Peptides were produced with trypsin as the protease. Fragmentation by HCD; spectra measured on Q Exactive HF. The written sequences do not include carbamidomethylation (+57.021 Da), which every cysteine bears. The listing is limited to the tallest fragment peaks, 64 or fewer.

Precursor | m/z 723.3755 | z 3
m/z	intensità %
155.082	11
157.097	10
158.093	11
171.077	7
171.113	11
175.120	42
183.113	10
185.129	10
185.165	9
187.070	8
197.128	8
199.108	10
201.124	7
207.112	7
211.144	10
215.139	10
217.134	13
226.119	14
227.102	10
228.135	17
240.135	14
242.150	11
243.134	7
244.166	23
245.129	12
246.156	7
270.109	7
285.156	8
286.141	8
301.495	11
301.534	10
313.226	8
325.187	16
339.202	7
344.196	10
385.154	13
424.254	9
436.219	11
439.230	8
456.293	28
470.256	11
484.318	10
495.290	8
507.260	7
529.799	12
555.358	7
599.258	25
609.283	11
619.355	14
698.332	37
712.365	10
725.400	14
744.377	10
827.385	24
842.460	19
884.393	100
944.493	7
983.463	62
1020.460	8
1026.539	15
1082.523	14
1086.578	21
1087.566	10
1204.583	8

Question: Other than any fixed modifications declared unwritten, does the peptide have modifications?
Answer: No.

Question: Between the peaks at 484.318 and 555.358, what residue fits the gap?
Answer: The spacing of 71.040 matches alanine (A), whose residue mass is 71.037.

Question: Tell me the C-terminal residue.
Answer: Residue: arginine (R).

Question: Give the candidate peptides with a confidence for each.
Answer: IEKIAATDPFVVGEVCTYR
Confidence: secure
Competing matches: none

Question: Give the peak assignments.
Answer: 884.393 = y7, 983.463 = y8, 175.120 = y1, 698.332 = y5, 599.258 = y4, 827.385 = y6, 1086.578 = b10, 842.460 = b8, 1082.523 = y9, 217.134 = internal PF-CO, 245.129 = internal PF, 158.093 = y1-NH3, 470.256 = b9 2+, 215.139 = a2, 344.196 = internal PFV, 157.097 = internal VG, 484.318 = b4, 185.129 = internal IA, 439.230 = y3, 187.070 = internal GE, 286.141 = internal VGE, 313.226 = internal KIA, 243.134 = b2, 555.358 = b5

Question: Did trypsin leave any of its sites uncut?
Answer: Missed after K3; count 1.

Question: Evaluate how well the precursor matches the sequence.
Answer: The expected m/z is 723.3734, making the error +2.9 ppm.

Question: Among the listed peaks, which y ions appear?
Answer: y1, y3, y4, y5, y6, y7, y8 and y9.